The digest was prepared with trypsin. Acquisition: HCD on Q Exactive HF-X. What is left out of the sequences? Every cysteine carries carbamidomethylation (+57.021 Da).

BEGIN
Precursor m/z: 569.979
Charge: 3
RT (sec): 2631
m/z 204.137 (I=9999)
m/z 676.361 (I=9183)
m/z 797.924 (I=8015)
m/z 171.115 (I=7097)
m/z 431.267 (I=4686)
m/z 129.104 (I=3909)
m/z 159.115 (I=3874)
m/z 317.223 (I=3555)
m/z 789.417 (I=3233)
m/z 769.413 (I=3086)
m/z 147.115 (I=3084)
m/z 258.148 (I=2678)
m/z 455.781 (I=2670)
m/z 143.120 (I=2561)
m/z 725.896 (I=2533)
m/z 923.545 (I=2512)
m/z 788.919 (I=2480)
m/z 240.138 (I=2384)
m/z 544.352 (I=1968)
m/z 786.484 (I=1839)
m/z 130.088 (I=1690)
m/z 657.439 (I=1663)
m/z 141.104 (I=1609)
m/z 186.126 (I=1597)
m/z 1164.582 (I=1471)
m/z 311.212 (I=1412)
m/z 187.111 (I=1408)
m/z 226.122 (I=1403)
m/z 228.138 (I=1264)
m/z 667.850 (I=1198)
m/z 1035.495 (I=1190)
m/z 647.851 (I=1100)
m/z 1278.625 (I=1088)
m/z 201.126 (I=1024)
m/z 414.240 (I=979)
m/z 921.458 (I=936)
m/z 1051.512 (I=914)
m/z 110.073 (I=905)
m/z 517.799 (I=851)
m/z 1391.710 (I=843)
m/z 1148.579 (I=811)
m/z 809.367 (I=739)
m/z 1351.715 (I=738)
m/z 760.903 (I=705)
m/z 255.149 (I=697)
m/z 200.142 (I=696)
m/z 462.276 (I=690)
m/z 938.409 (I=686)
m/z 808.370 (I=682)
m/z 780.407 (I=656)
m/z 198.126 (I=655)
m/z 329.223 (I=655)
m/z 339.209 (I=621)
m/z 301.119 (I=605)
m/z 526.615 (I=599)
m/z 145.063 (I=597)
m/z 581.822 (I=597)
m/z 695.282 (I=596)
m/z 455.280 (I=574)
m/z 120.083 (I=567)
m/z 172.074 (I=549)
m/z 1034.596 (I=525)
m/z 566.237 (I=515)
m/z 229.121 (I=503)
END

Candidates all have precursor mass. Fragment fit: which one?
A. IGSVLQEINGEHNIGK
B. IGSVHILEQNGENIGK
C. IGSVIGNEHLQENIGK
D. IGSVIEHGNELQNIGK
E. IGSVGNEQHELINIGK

Option E.

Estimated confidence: 99%
Assignments: [(110.073, "imm H"), (129.104, "y_1-H2O"), (130.088, "y_1-NH3"), (143.120, "a_2"), (145.063, "internal-GS"), (147.115, "y_1"), (159.115, "y_3++"), (171.115, "b_2"), (172.074, "internal-GN"), (186.126, "y_2-H2O"), (187.111, "y_2-NH3"), (200.142, "internal-IN-CO"), (204.137, "y_2"), (228.138, "internal-IN"), (240.138, "b_3-H2O"), (258.148, "b_3"), (301.119, "internal-GNE"), (317.223, "y_3"), (329.223, "y_6++"), (339.209, "b_4-H2O"), (414.240, "b_5"), (431.267, "y_4"), (462.276, "y_8++"), (544.352, "y_5"), (581.822, "y_10-H2O++"), (647.851, "y_11++"), (657.439, "y_6"), (667.850, "y_12-NH3++"), (676.361, "y_12++"), (725.896, "y_13++"), (760.903, "y_14-NH3++"), (769.413, "y_14++"), (786.484, "y_7"), (788.919, "y_15-H2O++"), (789.417, "y_15-NH3++"), (797.924, "y_15++"), (923.545, "y_8"), (1164.582, "b_11"), (1351.715, "y_12"), (1391.710, "b_13")]